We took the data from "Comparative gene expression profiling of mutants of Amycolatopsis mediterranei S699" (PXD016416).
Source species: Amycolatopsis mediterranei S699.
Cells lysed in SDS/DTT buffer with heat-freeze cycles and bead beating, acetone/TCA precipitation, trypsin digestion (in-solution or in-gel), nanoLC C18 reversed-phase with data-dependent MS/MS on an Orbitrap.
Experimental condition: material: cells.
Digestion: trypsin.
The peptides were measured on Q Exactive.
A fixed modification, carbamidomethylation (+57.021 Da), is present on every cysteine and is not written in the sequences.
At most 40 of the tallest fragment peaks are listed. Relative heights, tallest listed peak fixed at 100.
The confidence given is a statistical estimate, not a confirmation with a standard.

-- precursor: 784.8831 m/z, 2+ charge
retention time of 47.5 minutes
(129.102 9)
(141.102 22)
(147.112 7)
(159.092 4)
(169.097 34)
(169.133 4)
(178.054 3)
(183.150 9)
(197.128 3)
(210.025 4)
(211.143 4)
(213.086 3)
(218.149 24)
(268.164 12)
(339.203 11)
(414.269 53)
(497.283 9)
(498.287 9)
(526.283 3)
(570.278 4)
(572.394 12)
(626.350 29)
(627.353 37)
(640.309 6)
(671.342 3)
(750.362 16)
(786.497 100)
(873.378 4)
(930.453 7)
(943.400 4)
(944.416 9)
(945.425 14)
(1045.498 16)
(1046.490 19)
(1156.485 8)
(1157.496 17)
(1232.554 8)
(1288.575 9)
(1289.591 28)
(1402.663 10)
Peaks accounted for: y1 +K (147.112) | y2 +A (218.149) | y4 +PV (414.269) | y6 +PD (626.350) | b2 +AP (169.097) | b4 +LG (339.203) | b6 +WD (640.309) | y1-H2O (129.102) | a2 (141.102) | internal PLG (268.164) | imm(W) (159.092)
Assignment: APLGWDSTDPDPVAK
Conf.: 0.99
Modified residues: none
Molecular formula: C70H105N17O24
Calculated mass: 1567.7518 Da
Mass error: -0.1 ppm
Intensity explained: 36%
Bonds covered: 7 of 14
Measured neutral mass: 1567.752 Da
Stretches of unproven order: A1-P2, L3-G4, W5-D6, S7-D9, P10-D11, P12-V13